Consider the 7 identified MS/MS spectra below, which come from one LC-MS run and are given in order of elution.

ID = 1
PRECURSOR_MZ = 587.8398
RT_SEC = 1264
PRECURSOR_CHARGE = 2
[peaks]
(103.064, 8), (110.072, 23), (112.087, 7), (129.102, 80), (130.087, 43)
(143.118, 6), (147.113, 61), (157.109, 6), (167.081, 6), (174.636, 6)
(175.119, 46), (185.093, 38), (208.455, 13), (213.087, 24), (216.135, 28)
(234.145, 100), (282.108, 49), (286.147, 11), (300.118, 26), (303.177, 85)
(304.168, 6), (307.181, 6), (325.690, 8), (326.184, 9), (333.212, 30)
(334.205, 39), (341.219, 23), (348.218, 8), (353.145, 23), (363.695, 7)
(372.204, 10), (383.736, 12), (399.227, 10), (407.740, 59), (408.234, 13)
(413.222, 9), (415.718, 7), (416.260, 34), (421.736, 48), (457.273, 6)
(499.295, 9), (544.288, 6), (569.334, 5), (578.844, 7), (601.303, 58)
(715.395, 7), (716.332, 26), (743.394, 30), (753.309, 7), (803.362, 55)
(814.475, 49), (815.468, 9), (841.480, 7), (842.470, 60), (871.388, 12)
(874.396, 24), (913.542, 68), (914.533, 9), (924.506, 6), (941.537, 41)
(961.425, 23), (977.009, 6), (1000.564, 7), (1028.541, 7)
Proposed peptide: RKQQMAVVSK (90%)
Formula: C49H91N17O14S; Calculated mass: 1173.6652 Da; Bond coverage: 4 of 9; Protein match: Aminomethyltransferase, mitochondrial (AMT, P48728); Residues: 382-391; Measured neutral mass: 1173.665 Da
Matched peaks: 112.09 = imm R-NH3; 129.10 = y1-H2O; 130.09 = y1-NH3; 147.11 = y1; 216.14 = y2-H2O; 234.15 = y2; 333.21 = y3; 363.70 = b6-NH3^2+; 372.20 = b6^2+; 413.22 = b7-NH3^2+; 421.74 = b7^2+; 578.84 = precursor-H2O^2+; 743.39 = b6; 814.48 = a7; 842.47 = b7; 913.54 = a8; 924.51 = b8-NH3; 941.54 = b8; 1000.56 = y9-H2O

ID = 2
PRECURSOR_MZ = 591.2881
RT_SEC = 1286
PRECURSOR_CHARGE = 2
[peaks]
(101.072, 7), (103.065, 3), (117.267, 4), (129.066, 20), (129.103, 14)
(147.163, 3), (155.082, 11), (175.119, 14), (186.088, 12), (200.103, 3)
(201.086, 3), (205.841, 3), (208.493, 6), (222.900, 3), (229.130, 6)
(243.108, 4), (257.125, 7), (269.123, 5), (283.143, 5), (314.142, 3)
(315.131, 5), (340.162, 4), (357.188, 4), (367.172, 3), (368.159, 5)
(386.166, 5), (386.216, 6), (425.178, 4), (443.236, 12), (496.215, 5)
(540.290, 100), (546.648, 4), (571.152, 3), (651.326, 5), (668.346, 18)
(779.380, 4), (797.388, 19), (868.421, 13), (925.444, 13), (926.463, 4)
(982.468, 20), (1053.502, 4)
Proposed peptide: GAAGGAEQPGPGGR (99%)
Formula: C47H76N18O18; Calculated mass: 1180.5585 Da; Bond coverage: 10 of 13; Protein match: Ethanolamine-phosphate cytidylyltransferase (PCYT2, Q99447); Residues: 7-20; Measured neutral mass: 1180.562 Da
Matched peaks: 101.07 = a2; 129.07 = b2; 155.08 = int. PG; 175.12 = y1; 186.09 = int. AGG; 200.10 = b3; 201.09 = int. AE; 229.13 = a4; 257.13 = b4; 269.12 = int. GPGG; 314.14 = b5; 315.13 = int. GGAE; 367.17 = b6-H2O; 386.17 = int. GAEQ; 386.22 = y4; 443.24 = y5; 496.22 = b7-H2O; 540.29 = y6; 651.33 = y7-NH3; 668.35 = y7; 779.38 = y8-H2O; 797.39 = y8; 868.42 = y9; 925.44 = y10; 982.47 = y11; 1053.50 = y12

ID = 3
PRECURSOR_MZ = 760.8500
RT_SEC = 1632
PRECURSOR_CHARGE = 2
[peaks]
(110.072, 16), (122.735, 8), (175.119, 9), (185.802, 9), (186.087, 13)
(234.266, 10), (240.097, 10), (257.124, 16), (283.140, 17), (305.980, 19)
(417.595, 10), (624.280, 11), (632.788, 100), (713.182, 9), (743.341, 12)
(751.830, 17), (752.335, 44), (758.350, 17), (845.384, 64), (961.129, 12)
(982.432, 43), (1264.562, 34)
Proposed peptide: QGAPGQHSGFEYSR (90%)
Formula: C65H93N21O22; Calculated mass: 1519.6804 Da; Bond coverage: 6 of 13; Protein match: Cystathionine gamma-lyase (CTH, P32929); Residues: 49-62; Measured neutral mass: 1519.685 Da
Matched peaks: 110.07 = imm H; 175.12 = y1; 186.09 = b2; 240.10 = b3-NH3; 257.12 = b3; 283.14 = int. PGQ; 624.28 = y11-NH3^2+; 632.79 = y11^2+; 751.83 = precursor-H2O^2+; 752.34 = precursor-NH3^2+; 758.35 = y6; 845.38 = y7; 982.43 = y8; 1264.56 = y11

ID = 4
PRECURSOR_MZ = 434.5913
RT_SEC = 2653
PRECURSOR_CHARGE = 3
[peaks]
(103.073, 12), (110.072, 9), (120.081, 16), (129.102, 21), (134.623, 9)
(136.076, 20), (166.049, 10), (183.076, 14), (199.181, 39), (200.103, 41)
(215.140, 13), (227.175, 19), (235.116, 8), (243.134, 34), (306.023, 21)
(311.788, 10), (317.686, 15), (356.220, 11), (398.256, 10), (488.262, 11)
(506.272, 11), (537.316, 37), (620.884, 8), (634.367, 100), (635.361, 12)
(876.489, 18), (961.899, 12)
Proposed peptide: AQLLELPYARK (90%)
Formula: C60H100N16O16; Calculated mass: 1300.7503 Da; Bond coverage: 4 of 10; Protein match: Serpin B9 (SERPINB9, P50453); Residues: 214-224; Measured neutral mass: 1300.752 Da
Matched peaks: 129.10 = y1-H2O; 136.08 = imm Y; 183.08 = b2-NH3; 199.18 = int. LL-CO; 200.10 = b2; 215.14 = int. LE-CO; 227.18 = int. LL; 243.13 = int. LE; 317.69 = y5^2+; 356.22 = int. LLE; 488.26 = int. PYAR; 537.32 = y4; 634.37 = y5; 876.49 = y7

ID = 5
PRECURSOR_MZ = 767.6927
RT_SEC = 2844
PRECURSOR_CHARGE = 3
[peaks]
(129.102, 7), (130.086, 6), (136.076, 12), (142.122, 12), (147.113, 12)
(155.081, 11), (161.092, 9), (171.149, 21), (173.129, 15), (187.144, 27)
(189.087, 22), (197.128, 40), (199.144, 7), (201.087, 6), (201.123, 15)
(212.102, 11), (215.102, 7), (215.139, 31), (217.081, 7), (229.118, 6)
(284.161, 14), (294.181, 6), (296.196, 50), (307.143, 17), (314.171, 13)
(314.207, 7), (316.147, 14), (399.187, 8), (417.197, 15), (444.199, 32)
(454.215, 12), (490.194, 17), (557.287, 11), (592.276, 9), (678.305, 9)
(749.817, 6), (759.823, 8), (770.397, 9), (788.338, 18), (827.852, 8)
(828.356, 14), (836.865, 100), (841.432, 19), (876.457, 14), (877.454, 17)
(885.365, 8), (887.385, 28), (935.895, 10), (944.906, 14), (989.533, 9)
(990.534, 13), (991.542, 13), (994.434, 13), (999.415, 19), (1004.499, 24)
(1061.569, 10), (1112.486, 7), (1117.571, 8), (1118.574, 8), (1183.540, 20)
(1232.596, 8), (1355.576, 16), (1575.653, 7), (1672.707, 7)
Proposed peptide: LTVVDTPGYGDAINC(cam)RDC(cam)FK (99%)
Formula: C98H153N27O33S2; Calculated mass: 2300.0566 Da; Bond coverage: 15 of 19; Protein match: Septin-2 (SEPTIN2, Q15019); Residues: 97-116; Measured neutral mass: 2300.056 Da
Matched peaks: 129.10 = y1-H2O; 130.09 = y1-NH3; 136.08 = imm Y; 147.11 = y1; 155.08 = int. PG; 171.15 = int. VV-CO; 173.13 = int. TV-CO; 187.14 = a2; 189.09 = int. DT-CO; 197.13 = b2-H2O; 199.14 = int. VV; 201.12 = int. TV; 215.10 = int. VD; 215.14 = b2; 217.08 = int. DT; 294.18 = y2; 296.20 = b3-H2O; 314.17 = int. VVD; 314.21 = b3; 316.15 = int. VDT; 454.22 = y3; 490.19 = int. PGYGD; 592.28 = y9^2+; 678.31 = y11^2+; 759.82 = y12^2+; 788.34 = y13^2+; 827.85 = y14-H2O^2+; 828.36 = y14-NH3^2+; 836.87 = y14^2+; 885.37 = y6; 887.39 = y15^2+; 935.90 = y16-H2O^2+; 944.91 = y16^2+; 994.43 = y17^2+; 999.42 = y7; 1112.49 = y8; 1183.54 = y9; 1355.58 = y11; 1575.65 = y13; 1672.71 = y14

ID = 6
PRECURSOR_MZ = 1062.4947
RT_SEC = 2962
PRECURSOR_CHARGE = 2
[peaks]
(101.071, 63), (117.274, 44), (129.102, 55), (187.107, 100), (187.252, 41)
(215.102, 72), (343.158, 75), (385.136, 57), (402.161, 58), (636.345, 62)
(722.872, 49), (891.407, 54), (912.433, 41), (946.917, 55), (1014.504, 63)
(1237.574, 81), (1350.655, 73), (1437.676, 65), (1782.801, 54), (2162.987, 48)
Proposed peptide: DVQGTDASLDEELDRVKM(ox)S (90%)
Formula: C85H142N24O37S; Calculated mass: 2122.9688 Da; Bond coverage: 6 of 18; Protein match: Stomatin-like protein 2, mitochondrial (STOML2, Q9UJZ1); Residues: 338-356; Measured neutral mass: 2122.975 Da
Matched peaks: 101.07 = imm Q; 187.11 = a2; 215.10 = b2; 343.16 = b3; 402.16 = int. QGTD; 636.35 = y5; 891.41 = y16^2+; 946.92 = y17-NH3^2+; 1237.57 = y10; 1350.66 = y11; 1437.68 = y12

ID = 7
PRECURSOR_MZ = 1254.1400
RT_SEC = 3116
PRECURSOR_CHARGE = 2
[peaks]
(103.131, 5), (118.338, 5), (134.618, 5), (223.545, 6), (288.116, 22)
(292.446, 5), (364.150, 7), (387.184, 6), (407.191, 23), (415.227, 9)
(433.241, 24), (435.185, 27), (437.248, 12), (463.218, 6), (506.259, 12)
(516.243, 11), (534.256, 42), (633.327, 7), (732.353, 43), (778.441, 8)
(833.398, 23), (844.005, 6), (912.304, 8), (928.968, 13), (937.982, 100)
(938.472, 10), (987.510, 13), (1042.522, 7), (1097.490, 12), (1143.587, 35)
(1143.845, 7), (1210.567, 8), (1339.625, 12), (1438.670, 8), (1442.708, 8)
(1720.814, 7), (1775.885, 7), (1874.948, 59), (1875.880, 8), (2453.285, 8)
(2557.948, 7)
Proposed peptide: ATDFVVPGPGKVEITYTPSDGTQK (90%)
Formula: C112H175N27O38; Calculated mass: 2506.2591 Da; Bond coverage: 9 of 23; Protein match: Isocitrate dehydrogenase [NADP] cytoplasmic (IDH1, O75874); Residues: 141-164; Measured neutral mass: 2506.265 Da
Matched peaks: 288.12 = b3; 364.15 = int. TDF; 407.19 = a4; 415.23 = y4-H2O; 433.24 = y4; 435.19 = b4; 437.25 = int. PGPGK; 463.22 = int. TDFV; 506.26 = a5; 516.24 = b5-H2O; 534.26 = b5; 633.33 = b6; 732.35 = y7; 833.40 = y8; 928.97 = y18-H2O^2+; 937.98 = y18^2+; 987.51 = y19^2+; 1097.49 = y10; 1339.63 = y12; 1874.95 = y18

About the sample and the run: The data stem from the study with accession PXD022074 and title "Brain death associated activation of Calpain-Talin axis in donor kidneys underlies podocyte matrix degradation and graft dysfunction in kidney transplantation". The sample was taken from Homo sapiens. Sample conditions: run type: fraction series; material: kidney cortex biopsy, pooled; fraction: gel slice 15. Proteins were proteolysed with trypsin. The data come from Q Exactive HF.